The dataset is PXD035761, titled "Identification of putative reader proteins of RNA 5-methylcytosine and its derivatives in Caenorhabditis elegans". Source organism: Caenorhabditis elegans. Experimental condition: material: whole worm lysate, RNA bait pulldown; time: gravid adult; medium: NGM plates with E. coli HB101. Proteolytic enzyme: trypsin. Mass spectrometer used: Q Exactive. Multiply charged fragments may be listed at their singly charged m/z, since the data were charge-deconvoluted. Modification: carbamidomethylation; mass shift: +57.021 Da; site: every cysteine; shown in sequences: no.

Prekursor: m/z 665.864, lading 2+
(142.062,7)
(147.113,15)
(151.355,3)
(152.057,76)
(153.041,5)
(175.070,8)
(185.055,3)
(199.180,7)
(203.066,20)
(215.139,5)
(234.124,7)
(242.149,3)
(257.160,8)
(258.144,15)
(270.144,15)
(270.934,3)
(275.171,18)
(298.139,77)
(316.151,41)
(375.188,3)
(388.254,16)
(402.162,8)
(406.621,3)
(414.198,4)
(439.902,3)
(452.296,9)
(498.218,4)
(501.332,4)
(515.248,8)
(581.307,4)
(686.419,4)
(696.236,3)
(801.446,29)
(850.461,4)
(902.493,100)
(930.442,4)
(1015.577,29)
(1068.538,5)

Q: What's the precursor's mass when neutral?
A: That works out to 1329.713 Da: (m/z − 1.00728) × 2.

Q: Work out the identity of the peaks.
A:
- 147.11: y(1)
- 275.17: y(2)
- 388.25: y(3)
- 686.42: y(6)
- 801.45: y(7)
- 902.49: y(8)
- 1015.58: y(9)
- 203.07: b(2)
- 316.15: b(3)
- 257.16: y(2)-H2O
- 258.14: y(2)-NH3
- 185.06: b(2)-H2O
- 298.14: b(3)-H2O
- 175.07: a(2)
- 215.14: int(LT)
- 242.15: int(IQ)
- 402.16: int(TDNA)
- 414.20: int(DNAL)

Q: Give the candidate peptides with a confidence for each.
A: DSLLTDNALIQK
Posterior probability: 99%

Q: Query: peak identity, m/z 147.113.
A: The peak at m/z 147.113 comes from y(1), that is, the last residue (K), charge 1+.

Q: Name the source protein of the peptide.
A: ATP-dependent RNA helicase A (rha-1, Q22307), residues 1168 to 1179.